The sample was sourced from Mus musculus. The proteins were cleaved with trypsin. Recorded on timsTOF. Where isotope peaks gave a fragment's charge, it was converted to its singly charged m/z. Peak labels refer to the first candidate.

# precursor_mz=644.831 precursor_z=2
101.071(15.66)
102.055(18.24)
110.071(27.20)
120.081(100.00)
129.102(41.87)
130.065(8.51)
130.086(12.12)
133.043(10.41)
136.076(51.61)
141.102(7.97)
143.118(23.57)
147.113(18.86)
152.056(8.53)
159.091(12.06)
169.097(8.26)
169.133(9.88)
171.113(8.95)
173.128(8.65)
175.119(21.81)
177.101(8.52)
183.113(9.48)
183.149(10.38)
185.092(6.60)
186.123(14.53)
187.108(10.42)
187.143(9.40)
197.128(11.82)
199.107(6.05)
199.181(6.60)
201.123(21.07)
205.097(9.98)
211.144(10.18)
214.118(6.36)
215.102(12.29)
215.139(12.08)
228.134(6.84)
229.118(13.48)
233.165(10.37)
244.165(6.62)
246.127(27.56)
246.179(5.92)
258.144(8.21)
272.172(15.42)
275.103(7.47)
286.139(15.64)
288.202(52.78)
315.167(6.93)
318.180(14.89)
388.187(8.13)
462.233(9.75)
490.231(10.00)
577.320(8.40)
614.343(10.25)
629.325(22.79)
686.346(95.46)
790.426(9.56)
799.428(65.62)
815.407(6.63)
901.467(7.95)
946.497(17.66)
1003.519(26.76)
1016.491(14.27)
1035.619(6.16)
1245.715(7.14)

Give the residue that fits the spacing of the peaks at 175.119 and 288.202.
The gap comes to 113.083. The residue that fits is leucine or isoleucine (L/I), residue mass 113.084.

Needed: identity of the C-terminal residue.
Arginine (R)

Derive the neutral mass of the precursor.
1287.647 Da, where the mass equals 2 times (m/z − 1.00728).

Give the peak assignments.
m/z 102.055: immonium E
m/z 120.081: immonium F
m/z 175.119: y1
m/z 258.144: a3
m/z 286.139: b3
m/z 288.202: y2
m/z 318.180: internal LGF
m/z 462.233: a5
m/z 490.231: b5
m/z 629.325: y5
m/z 686.346: y6
m/z 799.428: y7
m/z 946.497: y8
m/z 1003.519: y9

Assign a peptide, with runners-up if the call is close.
GDLGFLGPEDLR
Reliability: 0.99

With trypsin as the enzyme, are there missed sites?
No.

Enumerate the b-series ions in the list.
b3 and b5.

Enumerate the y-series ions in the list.
y1, y2, y5, y6, y7, y8 and y9.

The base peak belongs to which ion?
The peak at m/z 120.081 is the ion immonium F, which here means the immonium ion of phenylalanine.